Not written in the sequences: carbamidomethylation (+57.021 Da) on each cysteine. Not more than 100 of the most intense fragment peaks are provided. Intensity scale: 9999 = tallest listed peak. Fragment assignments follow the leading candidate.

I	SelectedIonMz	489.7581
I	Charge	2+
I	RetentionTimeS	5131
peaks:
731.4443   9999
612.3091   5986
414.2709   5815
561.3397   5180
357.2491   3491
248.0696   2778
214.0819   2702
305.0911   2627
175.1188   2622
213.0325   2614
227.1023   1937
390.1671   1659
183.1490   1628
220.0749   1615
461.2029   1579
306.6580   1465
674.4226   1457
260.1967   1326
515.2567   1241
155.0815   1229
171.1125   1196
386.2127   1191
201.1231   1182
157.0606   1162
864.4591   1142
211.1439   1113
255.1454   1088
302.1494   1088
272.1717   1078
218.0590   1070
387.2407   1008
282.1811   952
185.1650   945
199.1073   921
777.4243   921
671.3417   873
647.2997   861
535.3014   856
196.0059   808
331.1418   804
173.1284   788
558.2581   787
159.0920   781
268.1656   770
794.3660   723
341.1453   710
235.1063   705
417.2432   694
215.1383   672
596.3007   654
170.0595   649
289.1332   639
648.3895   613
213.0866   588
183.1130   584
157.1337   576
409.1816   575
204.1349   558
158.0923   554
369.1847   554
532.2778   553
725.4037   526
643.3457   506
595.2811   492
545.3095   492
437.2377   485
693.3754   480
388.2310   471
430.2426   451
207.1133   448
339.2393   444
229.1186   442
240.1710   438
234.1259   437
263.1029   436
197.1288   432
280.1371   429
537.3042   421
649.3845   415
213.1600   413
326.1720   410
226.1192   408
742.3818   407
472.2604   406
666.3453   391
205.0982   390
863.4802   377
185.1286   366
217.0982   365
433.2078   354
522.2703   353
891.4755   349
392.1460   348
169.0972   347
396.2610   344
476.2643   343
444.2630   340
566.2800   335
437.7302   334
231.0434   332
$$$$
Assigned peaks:
- 260.1967: y2 +LK
- 357.2491: y3 +P
- 414.2709: y4 +G
- 561.3397: y5 +F
- 674.4226: y6 +L
- 731.4443: y7 +G
- 891.4755: y8 +C
- 248.0696: b2 +SC
- 305.0911: b3 +G
- 339.2393: y3-H2O
- 396.2610: y4-H2O
- 437.7302: y8-NH3^2
- 220.0749: a2
- 268.1656: int GPL
- 302.1494: int FGP
- 331.1418: int CGL
ID: SCGLFGPLK [firm]
Mods: only the fixed ones
Calculated monoisotopic mass: 977.5004 Da
Bonds covered: 7 of 8
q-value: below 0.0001
Protein match: 2-octaprenyl-6-methoxyphenol hydroxylase, putative (SPO1371, Q5LTP2)
Residues: 261-269
Species: Ruegeria pomeroyi
Measured neutral mass: 977.502 Da

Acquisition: Species in the dataset: Alteromonas macleodii and Ruegeria pomeroyi DSS-3. Sample details: strain: DSS-3; material: cells; medium: acetate. Enzyme used for proteolysis: trypsin. Run on Orbitrap Fusion.